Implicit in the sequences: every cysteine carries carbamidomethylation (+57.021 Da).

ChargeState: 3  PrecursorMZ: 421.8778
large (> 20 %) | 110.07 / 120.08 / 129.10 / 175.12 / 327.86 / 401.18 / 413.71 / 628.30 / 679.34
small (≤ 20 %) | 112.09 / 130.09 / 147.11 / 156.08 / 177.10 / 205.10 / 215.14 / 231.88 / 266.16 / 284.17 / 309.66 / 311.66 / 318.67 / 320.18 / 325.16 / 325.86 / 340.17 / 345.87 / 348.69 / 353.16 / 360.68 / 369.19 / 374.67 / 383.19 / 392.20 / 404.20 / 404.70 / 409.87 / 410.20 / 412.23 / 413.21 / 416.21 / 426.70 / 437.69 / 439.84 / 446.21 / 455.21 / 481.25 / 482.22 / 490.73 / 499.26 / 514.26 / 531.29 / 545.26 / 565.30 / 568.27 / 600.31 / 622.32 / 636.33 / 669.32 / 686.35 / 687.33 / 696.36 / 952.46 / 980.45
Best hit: REDLNHSGAHK - 99%
Elemental formula: C51H82N20O18
Precursor mass error: -0.0 ppm
Intensity explained: 48%
Cleavages seen: 8 of 10
From protein: Tryptophan synthase beta chain (trpB, A0A857DIZ4)
Protein positions: 84-94
Organism: Dehalobacter restrictus
Neutral mass: 1262.612 Da
Order not fixed by the main ion series: R1-D3
What each peak is: 110.07: immonium H | 628.30: b5 | 401.18: b3 | 129.10: y1-H2O | 499.26: y5 | 130.09: y1-NH3 | 112.09: immonium R-NH3 | 514.26: b4 | 147.11: y1 | 455.21: b8^2+ | 600.31: a5 | 490.73: b9^2+ | 353.16: internal-HSGA | 446.21: b8-H2O^2+ | 412.23: y4 | 980.45: b9 | 952.46: a9 | 426.70: b7^2+ | 266.16: y2-H2O | 383.19: b6^2+ | 636.33: y6 | 318.67: y6^2+ | 481.25: y5-H2O | 284.17: y2 | 416.21: precursor-NH3^3+ | 482.22: b9-NH3^2+ | 309.66: y6-H2O^2+ | 374.67: b6-NH3^2+

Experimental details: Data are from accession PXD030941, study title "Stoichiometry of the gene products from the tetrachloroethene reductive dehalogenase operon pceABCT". Taxon: Dehalobacter restrictus. Protease used: trypsin. These are HCD spectra acquired on Orbitrap Exploris 480.